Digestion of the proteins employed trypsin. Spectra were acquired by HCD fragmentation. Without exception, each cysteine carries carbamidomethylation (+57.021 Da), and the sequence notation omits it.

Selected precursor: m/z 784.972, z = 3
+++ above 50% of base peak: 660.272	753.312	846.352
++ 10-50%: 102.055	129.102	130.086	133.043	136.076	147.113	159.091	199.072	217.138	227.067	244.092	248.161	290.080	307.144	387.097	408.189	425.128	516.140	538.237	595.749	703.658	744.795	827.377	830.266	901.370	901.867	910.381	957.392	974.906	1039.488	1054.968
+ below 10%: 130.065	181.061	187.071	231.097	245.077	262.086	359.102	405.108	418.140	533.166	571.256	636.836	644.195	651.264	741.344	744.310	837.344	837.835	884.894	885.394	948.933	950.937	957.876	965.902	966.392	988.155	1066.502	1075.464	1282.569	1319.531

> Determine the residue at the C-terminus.
Lysine (K)

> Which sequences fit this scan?
EDCEQWWEDCRTSYTCK
Confidence: almost certain

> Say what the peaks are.
147.11 y1, 307.14 y2, 408.19 y3, 571.26 y4, 1075.46 y8, 538.24 y8++, 595.75 y9++, 1319.53 y10, 660.27 y10++, 753.31 y11++, 846.35 y12++, 910.38 y13++, 974.91 y14++, 245.08 b2, 405.11 b3, 129.10 y1-H2O, 130.09 y1-NH3, 651.26 y10-H2O++, 744.31 y11-H2O++, 744.80 y11-NH3++, 837.34 y12-H2O++, 837.84 y12-NH3++, 901.37 y13-H2O++, 901.87 y13-NH3++, 965.90 y14-H2O++, 966.39 y14-NH3++, 227.07 b2-H2O, 387.10 b3-H2O, 516.14 b4-H2O, 644.20 b5-H2O, 102.06 a1, 262.09 internal-TC, 290.08 internal-CE, 418.14 internal-CEQ, 533.17 internal-DCEQ, 133.04 immonium C(cam), 136.08 immonium Y, 159.09 immonium W

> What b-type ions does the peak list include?
b2 and b3.

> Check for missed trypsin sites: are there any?
The sequence shows 1: after R11.